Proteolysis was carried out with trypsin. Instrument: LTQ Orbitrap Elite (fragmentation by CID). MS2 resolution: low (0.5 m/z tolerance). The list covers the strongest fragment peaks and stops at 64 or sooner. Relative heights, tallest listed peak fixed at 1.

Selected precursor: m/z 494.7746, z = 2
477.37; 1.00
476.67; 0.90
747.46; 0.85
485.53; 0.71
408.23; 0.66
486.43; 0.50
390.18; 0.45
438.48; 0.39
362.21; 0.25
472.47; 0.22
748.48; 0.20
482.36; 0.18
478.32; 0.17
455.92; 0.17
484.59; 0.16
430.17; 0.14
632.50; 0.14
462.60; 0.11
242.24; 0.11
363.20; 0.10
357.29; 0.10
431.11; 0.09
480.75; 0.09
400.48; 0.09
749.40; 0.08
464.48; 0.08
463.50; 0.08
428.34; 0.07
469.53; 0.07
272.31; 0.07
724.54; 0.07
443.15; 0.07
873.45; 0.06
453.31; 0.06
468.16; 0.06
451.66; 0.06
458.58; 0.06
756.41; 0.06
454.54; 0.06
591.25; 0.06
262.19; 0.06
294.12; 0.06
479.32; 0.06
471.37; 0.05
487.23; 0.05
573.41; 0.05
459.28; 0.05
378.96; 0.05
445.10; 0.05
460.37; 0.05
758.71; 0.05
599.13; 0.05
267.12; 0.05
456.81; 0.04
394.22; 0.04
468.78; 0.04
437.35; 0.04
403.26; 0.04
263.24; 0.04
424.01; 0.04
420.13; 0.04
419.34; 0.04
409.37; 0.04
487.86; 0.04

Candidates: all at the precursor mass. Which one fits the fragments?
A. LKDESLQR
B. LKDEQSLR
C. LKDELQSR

The answer is LKDELQSR, option C. Number of matched b and y ions: 7 for A, 6 for B and 9 for C.

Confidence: 98%
Interpreted peaks: y2 at 262.19, y3 at 390.18, y5 at 632.50, y6 at 747.46, y7++ at 438.48, b2 at 242.24, b3 at 357.29, parent-H2O++ at 485.53, y6 M+1 at 748.48